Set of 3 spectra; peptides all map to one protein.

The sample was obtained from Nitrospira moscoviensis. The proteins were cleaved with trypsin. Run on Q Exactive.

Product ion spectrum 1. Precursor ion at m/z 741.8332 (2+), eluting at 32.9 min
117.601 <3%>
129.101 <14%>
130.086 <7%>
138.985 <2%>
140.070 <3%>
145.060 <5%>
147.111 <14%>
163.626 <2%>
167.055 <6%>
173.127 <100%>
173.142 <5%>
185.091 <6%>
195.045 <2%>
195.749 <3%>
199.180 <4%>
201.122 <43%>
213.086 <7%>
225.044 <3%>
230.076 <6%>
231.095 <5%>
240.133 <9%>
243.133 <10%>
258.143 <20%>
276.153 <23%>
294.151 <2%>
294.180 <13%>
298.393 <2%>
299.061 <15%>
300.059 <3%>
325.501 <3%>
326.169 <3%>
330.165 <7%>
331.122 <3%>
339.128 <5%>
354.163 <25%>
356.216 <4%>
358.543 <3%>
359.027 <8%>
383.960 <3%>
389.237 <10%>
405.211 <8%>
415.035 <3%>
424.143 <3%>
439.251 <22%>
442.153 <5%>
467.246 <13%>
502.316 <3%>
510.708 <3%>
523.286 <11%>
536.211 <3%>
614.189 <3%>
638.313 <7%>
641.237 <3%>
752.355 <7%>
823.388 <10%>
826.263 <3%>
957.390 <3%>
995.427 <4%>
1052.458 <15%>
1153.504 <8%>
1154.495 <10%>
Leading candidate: SLETGD[+57.0215]ANDTQFK
Match confidence: probable, 90%
What each peak is:
147.11: y1 +K
294.18: y2 +F
523.29: y4 +TQ
638.31: y5 +D
752.36: y6 +N
823.39: y7 +A
995.43: y8 +D[+57.0215]
1052.46: y9 +G
1153.50: y10 +T
201.12: b2 +SL
330.17: b3 +E
129.10: y1-18
130.09: y1-17
405.21: y3-17
173.13: a2
213.09: int ET-18
230.08: int GD[+57.0215]
231.10: int ET
243.13: int LE
331.12: int TGD[+57.0215]

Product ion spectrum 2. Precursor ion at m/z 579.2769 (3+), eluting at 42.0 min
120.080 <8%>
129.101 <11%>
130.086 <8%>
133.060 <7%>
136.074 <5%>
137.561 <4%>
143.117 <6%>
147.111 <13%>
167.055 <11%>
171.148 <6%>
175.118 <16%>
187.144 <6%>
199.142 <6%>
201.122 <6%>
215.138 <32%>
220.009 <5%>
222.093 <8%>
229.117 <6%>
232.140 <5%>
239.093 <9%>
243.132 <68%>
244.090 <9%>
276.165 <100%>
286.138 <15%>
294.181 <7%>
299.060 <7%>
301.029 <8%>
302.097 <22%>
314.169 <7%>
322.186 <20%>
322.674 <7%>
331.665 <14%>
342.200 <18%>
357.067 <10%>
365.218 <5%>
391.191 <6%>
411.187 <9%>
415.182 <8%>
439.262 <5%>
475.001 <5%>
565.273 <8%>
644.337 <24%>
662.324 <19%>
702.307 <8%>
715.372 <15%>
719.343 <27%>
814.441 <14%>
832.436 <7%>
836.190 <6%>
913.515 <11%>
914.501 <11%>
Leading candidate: DQTKNDTTIGPQDFR
Match confidence: secure, 99%
What each peak is:
175.12: y1 +R
322.19: y2 +F
565.27: y4 +QD
662.32: y5 +P
331.67: y5^2
719.34: y6 +G
832.44: y7 +I
244.09: b2 +DQ
702.31: b6
120.08: Imm-F

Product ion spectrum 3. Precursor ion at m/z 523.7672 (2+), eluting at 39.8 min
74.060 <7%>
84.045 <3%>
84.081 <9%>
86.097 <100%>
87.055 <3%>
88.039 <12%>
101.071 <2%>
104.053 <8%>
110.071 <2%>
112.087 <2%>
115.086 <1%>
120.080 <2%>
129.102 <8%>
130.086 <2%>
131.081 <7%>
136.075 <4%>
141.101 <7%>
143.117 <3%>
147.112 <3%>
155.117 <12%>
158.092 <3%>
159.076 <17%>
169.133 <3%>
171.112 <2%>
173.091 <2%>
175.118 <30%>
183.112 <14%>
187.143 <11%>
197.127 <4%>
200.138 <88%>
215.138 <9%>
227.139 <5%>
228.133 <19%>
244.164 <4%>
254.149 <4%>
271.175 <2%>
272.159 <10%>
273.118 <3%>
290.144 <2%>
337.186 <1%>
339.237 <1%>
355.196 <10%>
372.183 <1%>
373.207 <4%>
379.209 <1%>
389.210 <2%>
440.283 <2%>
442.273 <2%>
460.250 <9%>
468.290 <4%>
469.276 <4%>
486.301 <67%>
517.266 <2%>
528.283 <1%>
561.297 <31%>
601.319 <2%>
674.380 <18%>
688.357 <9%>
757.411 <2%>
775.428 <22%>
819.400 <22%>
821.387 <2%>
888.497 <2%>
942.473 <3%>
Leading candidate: NIMSDPTLR
Match confidence: secure, 99%
What each peak is:
175.12: y1 +R
486.30: y4 +PTL
688.36: y6 +SD
819.40: y7 +M
228.13: b2 +NI
158.09: y1-17
271.18: y2-17
468.29: y4-18
469.28: y4-17
87.06: a1
200.14: a2
187.14: int TL-28
197.13: int TL-18
215.14: int TL
74.06: Imm-T
86.10: Imm-L/I
88.04: Imm-D
104.05: Imm-M
112.09: Imm-R-17

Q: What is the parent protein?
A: Putative Nitrite oxidoreductase, membrane subunit (NITMOv2_3624, A0A0K2GGE5).

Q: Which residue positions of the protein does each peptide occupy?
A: DQTKNDTTIGPQDFR (106-120), NIMSDPTLR (211-219), SLETGDANDTQFK (271-283).

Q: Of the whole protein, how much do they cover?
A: Out of 316 residues, 37; that is 12%.